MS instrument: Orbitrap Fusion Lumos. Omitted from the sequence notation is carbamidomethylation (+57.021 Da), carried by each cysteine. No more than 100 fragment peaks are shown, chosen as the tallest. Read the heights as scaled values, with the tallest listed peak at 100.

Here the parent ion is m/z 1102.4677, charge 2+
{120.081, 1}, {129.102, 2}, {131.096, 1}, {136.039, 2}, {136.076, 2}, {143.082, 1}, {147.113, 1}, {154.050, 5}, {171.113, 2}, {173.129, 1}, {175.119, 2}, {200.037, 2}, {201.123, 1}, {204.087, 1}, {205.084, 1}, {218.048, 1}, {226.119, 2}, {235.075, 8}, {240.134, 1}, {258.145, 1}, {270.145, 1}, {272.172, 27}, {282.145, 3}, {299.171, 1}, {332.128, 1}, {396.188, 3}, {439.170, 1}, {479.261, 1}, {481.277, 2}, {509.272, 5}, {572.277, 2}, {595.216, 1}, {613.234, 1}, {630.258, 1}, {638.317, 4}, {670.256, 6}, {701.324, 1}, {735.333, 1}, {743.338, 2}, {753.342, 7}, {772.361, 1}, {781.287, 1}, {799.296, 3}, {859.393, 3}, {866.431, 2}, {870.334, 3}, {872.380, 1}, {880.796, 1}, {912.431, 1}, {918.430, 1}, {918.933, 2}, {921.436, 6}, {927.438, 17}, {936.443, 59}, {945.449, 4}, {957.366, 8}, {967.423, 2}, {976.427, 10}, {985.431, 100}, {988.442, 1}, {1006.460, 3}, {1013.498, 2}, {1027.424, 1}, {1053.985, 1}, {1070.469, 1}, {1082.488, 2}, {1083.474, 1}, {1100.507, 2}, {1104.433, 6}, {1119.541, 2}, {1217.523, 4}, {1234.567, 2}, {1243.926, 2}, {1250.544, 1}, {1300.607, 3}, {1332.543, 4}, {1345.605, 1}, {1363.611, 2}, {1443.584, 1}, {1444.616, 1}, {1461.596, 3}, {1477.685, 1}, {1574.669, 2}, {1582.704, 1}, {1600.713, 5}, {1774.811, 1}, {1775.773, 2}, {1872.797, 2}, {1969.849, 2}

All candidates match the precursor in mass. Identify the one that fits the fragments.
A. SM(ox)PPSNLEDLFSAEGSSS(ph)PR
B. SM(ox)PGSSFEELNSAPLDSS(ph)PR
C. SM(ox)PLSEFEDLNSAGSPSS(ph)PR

SM(ox)PPSNLEDLFSAEGSSS(ph)PR, labeled A.

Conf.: highly likely
Identified fragments: 120.081 imm. F, 175.119 y1, 235.075 b2, 272.172 y2, 282.145 PPS internal, 332.128 b3, 396.188 PPSN internal, 439.170 y3, 509.272 PPSNL internal, 572.277 y6-H3PO4, 595.216 y5-H2O, 613.234 y5, 630.258 b6, 638.317 PPSNLE internal, 670.256 y6, 701.324 y7-H3PO4, 743.338 b7, 772.361 y8-H3PO4, 781.287 y7-H2O, 799.296 y7, 859.393 y9-H3PO4, 870.334 y8, 872.380 b8, 936.443 y18-H3PO4²⁺, 957.366 y9, 976.427 y18-H2O²⁺, 985.431 y18²⁺, 1006.460 y10-H3PO4, 1070.469 precursor-CH4SO²⁺, 1082.488 b10-H2O, 1083.474 b10-NH3, 1100.507 b10, 1104.433 y10, 1119.541 y11-H3PO4, 1217.523 y11, 1234.567 y12-H3PO4, 1332.543 y12, 1363.611 y13-H3PO4, 1443.584 y13-H2O, 1461.596 y13, 1574.669 y14, 1774.811 y17-H3PO4, 1775.773 y16, 1872.797 y17, 1969.849 y18